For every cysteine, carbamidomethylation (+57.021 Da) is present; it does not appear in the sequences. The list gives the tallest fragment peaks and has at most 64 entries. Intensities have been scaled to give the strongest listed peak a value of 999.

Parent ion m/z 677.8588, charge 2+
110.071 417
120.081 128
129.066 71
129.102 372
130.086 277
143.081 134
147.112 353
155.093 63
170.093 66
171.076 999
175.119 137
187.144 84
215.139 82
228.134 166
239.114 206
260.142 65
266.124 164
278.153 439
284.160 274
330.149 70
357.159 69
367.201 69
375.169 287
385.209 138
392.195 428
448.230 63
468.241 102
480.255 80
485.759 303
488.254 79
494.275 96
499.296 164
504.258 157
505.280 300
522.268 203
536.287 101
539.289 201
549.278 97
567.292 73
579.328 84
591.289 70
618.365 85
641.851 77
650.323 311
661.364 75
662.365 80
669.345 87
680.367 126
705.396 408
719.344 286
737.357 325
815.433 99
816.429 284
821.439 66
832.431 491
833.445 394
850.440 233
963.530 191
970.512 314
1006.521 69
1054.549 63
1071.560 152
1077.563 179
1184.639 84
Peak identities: 110.071 immonium H, 129.102 y1-H2O, 130.086 y1-NH3, 143.081 a1, 147.112 y1, 171.076 b1, 187.144 int(LT-CO), 215.139 int(LT), 228.134 int(IN), 239.114 int(TH), 260.142 y2-H2O, 266.124 int(HQ), 278.153 y2, 284.160 b2, 367.201 b3-H2O, 375.169 y3-NH3, 385.209 b3, 392.195 y3, 480.255 int(LTHQ), 485.759 y8^2, 488.254 y4-NH3, 494.275 a4, 504.258 b4-H2O, 505.280 y4, 522.268 b4, 536.287 y9^2, 539.289 b9^2, 618.365 y5, 650.323 b5, 669.345 prec-NH3^2, 705.396 y6, 719.344 b6-H2O, 737.357 b6, 816.429 y7-NH3, 832.431 b7-H2O, 833.445 y7, 850.440 b7, 963.530 b8, 970.512 y8, 1071.560 y9, 1077.563 b9, 1184.639 y10
Candidates:
1. (ac)-QLTHQSIINMK 0.99
Molecular formula: C58H99N17O18S
Calculated mass: 1353.7075 Da
Mass error: -3.3 ppm
Explained intensity: 84%
Backbone bonds with an ion: 10 of 10
From protein: Cyclin-dependent kinase 13 (CDK13, Q14004)
Taxon: Homo sapiens

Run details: The sample is from Homo sapiens. The digestion used trypsin. Acquired with HCD fragmentation.